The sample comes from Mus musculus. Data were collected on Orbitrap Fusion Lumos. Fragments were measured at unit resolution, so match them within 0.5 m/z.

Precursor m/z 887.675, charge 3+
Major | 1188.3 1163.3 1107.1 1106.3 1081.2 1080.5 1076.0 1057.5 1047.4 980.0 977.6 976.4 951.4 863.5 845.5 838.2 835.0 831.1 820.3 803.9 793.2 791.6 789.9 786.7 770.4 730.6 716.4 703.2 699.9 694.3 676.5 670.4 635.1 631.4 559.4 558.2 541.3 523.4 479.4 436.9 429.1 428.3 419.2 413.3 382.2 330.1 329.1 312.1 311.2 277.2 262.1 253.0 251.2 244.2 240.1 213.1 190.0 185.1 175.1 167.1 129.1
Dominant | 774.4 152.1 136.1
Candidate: IHDLEDDLEM(+15.99)SSDASDAS(+79.97)GEEGSR 55%; else IHDLEDDLEM(+15.99)SSDASDASGEEGS(+79.97)R 45%
Taxon: Mus musculus
Precursor neutral mass: 2660.003 Da
Peak identities, assuming the first:
- y1, 175.1
- b4(2+), 240.1
- y2-H2O, 244.2
- b2, 251.2
- y2, 262.1
- y8(2+), 436.9
- y7-H3PO4, 703.2
- y8-H3PO4, 774.4
- y15(2+), 791.6
- b7-H2O, 820.3
- b15(2+) or b7, 838.2
- y17-H3PO4(2+), 863.5
- b8, 951.4
- y10-H3PO4, 976.4
- y10-H3PO4 isotope, 977.6
- y11-H3PO4, 1047.4
- b9, 1080.5